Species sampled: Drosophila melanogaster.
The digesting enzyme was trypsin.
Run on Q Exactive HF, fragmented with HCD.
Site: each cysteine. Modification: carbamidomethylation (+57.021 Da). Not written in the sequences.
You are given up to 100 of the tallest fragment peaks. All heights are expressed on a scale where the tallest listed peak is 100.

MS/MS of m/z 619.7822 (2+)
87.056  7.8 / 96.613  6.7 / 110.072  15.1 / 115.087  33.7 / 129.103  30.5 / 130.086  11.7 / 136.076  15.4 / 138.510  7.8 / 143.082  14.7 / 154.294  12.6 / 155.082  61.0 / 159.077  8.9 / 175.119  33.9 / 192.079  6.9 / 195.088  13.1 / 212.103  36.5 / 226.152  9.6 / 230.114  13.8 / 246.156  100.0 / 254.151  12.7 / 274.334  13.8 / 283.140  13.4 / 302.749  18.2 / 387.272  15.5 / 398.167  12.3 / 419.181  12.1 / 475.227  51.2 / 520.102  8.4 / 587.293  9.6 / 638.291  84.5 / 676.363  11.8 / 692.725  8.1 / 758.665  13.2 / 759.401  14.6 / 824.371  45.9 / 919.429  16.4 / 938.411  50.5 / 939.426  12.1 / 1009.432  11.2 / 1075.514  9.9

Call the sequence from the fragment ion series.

The precursor's neutral mass is 1237.550 Da, given m/z 619.7822 and charge 2+.

y series from the C-terminal end, starting value H2O + H+ (19.018):
y1 175.119: +156.101 = R
y2 246.156: +71.037 = A
y? 475.227: +229.071 = a gap (could be D + N, in either order)
y? 638.291: +163.064 = Y
y? 824.371: +186.080 = W
y? 938.411: +114.040 = N
Gap from the last y ion to MH+: 300.15 = a gap, not read here

b series, N-terminal end first, starting from the mass of a proton (1.007):
b2 143.082: +142.075 = possibly A + A
b3 230.114: +87.032 = S

b 230.114 plus y 938.411 differs from the neutral mass plus two protons by 71.04 = A

The steps fix [gap 142.075]SANWY[gap 229.071]AR, where a mass stands for residues that they leave open.

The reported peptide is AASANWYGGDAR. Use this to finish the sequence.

The gap of 142.075 is AA, calculated 142.074.
The gap of 229.071 is GGD, calculated 229.070.
Peptide mass: 1237.548 Da (calculated).

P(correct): 0.99
What each peak is: 87.056 is N immonium | 115.087 is a2 | 136.076 is Y immonium | 143.082 is b2 | 159.077 is internal AS | 175.119 is y1 | 212.103 is b3-H2O | 230.114 is b3 | 246.156 is y2 | 283.140 is b4-H2O | 398.167 is b5-NH3 | 475.227 is y5 | 638.291 is y6 | 824.371 is y7 | 938.411 is y8